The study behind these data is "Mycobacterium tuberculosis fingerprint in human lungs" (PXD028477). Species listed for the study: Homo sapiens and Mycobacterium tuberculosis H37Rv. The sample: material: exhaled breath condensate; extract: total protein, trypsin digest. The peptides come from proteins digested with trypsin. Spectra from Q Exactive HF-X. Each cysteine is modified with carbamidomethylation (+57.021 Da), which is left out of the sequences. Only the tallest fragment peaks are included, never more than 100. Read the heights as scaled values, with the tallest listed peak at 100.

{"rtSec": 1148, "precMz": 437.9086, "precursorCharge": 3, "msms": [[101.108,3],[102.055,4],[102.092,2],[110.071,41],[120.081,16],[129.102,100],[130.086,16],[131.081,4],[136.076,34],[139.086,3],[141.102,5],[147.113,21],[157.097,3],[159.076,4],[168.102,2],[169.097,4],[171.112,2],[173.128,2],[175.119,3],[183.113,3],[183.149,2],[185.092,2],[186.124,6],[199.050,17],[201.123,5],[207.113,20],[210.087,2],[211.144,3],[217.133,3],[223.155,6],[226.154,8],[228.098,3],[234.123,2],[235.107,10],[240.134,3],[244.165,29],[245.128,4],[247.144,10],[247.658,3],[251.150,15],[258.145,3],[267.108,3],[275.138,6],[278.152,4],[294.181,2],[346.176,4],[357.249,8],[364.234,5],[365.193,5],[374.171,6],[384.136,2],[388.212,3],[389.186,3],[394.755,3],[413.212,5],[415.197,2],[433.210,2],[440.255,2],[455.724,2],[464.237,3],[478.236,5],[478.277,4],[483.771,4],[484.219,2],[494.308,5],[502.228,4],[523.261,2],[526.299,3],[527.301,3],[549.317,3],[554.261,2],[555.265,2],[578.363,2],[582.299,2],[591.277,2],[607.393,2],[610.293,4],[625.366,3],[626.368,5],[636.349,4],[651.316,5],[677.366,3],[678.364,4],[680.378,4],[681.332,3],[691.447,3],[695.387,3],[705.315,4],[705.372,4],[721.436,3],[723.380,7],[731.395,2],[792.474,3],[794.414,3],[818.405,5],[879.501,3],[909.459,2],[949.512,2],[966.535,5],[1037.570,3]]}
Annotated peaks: no assignments
Suggested sequence: unknown
Neutral mass: 1310.704 Da